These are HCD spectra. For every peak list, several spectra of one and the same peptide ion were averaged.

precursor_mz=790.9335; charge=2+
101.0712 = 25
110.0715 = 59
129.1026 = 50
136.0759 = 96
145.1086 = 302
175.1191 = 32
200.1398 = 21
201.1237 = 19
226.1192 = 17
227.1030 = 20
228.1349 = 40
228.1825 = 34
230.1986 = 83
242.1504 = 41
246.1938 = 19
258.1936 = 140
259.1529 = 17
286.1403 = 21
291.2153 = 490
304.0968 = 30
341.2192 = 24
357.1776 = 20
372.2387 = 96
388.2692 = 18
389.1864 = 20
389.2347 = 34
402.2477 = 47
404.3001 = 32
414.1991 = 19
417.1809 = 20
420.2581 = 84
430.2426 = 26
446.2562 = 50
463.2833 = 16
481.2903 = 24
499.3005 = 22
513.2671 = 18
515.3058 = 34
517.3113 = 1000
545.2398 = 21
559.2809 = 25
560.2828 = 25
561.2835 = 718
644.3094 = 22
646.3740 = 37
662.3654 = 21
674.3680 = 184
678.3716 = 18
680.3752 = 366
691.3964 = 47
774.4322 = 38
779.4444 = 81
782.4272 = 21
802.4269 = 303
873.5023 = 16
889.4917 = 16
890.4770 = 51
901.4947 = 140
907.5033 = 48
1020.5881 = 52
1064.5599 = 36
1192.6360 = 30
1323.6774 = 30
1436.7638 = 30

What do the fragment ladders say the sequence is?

Precursor neutral mass is 1579.852 Da (m/z 790.9335, charge state 2+).

Start at 19.018 (water plus a proton) and follow the y series from the C-terminus:
y1 291.2153: +272.1975 = K(+144.10)
y2 420.2581: +129.0428 = E
y3 517.3113: +97.0532 = P
y4 680.3752: +163.0639 = Y
y5 779.4444: +99.0692 = V
y6 907.5033: +128.0589 = Q
y7 1020.5881: +113.0848 = L/I
y9 1192.6360: +172.0479 = a gap that fits D + G (order open)
y10 1323.6774: +131.0414 = M
Between the last y ion and the whole peptide (MH+): 257.18 = L/I with the terminal +144.10

From the N-terminus, the b series, with one proton (1.007) as its origin:
b1 258.1936: +257.1863 = L/I with the terminal +144.10
b2 389.2347: +131.0411 = M
b3 446.2562: +57.0215 = G
b4 561.2835: +115.0273 = D
b5 674.3680: +113.0845 = L/I
b6 802.4269: +128.0589 = Q
b7 901.4947: +99.0678 = V
b8 1064.5599: +163.0652 = Y
Going from the last b ion to the whole peptide (MH+ minus water): 498.29 = a stretch of undetermined residues

Peptide: [iTRAQ4plex]-LMGDIQVYPEK[iTRAQ4plex] | calculated mass: 1579.852 Da. The steps do not tell L from I, so the letters chosen there are not shown by the ladders.

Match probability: 0.99
Fragment matches:
- y3, 517.3113
- b4, 561.2835
- y1, 291.2153
- y4, 680.3752
- b6, 802.4269
- intact tag, 145.1086
- b5, 674.3680
- b7, 901.4947
- b1, 258.1936
- immonium Y, 136.0759
- y2, 420.2581
- a1, 230.1986
- y5, 779.4444
- y7, 1020.5881
- y6-NH3, 890.4770
- b3, 446.2562
- y6, 907.5033
- y2-H2O, 402.2477
- internal-IQ, 242.1504
- internal-QV, 228.1349
- a6, 774.4322
- a5, 646.3740
- b8, 1064.5599
- b2, 389.2347
- y9, 1192.6360
- internal-MGD, 304.0968
- y10, 1323.6774
- immonium Q, 101.0712
- internal-IQV, 341.2192
- y3-H2O, 499.3005
- internal-GDI, 286.1403
- internal-QV-CO, 200.1398
- parent-NH3++, 782.4272
- y4-H2O, 662.3654
- internal-DIQ, 357.1776
- internal-MGDI, 417.1809
- internal-PE, 227.1030
- internal-GDIQ, 414.1991
- y6-H2O, 889.4917
- a7, 873.5023